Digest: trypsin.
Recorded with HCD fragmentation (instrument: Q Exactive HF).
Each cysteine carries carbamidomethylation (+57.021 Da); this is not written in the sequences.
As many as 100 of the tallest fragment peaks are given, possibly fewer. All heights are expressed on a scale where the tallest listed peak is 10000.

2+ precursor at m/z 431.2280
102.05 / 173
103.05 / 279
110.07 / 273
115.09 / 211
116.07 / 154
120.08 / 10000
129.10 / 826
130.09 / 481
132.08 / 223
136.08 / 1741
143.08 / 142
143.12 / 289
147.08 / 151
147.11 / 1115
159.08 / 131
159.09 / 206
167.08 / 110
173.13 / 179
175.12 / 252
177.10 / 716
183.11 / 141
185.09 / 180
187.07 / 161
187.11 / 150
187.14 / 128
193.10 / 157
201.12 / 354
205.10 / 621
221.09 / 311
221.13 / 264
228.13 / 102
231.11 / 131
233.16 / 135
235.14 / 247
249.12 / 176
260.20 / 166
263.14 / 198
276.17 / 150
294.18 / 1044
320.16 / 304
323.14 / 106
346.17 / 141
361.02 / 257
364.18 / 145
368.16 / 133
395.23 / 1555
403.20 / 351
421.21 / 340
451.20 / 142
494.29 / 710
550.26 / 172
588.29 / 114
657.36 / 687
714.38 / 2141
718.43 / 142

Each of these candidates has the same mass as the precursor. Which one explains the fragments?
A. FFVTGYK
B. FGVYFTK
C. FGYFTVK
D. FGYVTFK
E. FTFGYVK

Answer: D

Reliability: almost certain, 99%
Peak annotations:
- 147.11: y(1)
- 294.18: y(2)
- 395.23: y(3)
- 494.29: y(4)
- 657.36: y(5)
- 714.38: y(6)
- 205.10: b(2)
- 368.16: b(3)
- 129.10: y(1)-H2O
- 130.09: y(1)-NH3
- 276.17: y(2)-H2O
- 550.26: b(5)-H2O
- 177.10: a(2)
- 173.13: internal VT-CO
- 183.11: internal VT-H2O
- 193.10: internal GY-CO
- 201.12: internal VT
- 221.09: internal GY
- 221.13: internal TF-CO
- 231.11: internal TF-H2O
- 235.14: internal YV-CO
- 249.12: internal TF
- 263.14: internal YV
- 320.16: internal GYV
- 346.17: internal YVT-H2O
- 364.18: internal YVT
- 421.21: internal GYVT
- 120.08: imm F
- 136.08: imm Y